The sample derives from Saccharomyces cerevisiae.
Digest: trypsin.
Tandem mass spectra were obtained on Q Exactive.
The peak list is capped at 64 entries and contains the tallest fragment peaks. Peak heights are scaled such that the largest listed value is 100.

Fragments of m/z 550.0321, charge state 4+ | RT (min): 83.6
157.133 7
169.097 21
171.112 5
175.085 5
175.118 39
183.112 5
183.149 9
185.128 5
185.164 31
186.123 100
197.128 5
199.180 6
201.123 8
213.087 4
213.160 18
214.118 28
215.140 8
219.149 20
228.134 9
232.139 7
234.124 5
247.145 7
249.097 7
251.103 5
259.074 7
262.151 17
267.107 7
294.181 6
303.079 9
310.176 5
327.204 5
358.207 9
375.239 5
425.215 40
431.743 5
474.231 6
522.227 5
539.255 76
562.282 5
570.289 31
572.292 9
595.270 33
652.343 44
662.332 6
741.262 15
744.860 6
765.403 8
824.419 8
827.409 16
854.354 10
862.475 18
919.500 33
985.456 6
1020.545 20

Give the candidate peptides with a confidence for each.
NVLVEHQGYHTGPILNYSR
Confidence in the match: secure, 99%

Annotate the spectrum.
175.118 is y1, 185.164 is int(VL-CO), 186.123 is a2, 213.160 is int(VL), 214.118 is b2, 228.134 is int(LN), 249.097 is int(EH-H2O), 251.103 is int(YS), 262.151 is y2, 267.107 is int(EH), 310.176 is b3-NH3, 327.204 is b3, 425.215 is y3, 431.743 is y7(2+), 522.227 is y4-NH3, 539.255 is y4, 652.343 is y5, 744.860 is y13-NH3(2+), 862.475 is y7, 919.500 is y8, 1020.545 is y9

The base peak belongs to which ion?
The ion observed at m/z 186.123 is a2. It represents the first 2 residues (NV), charge 1+, minus CO.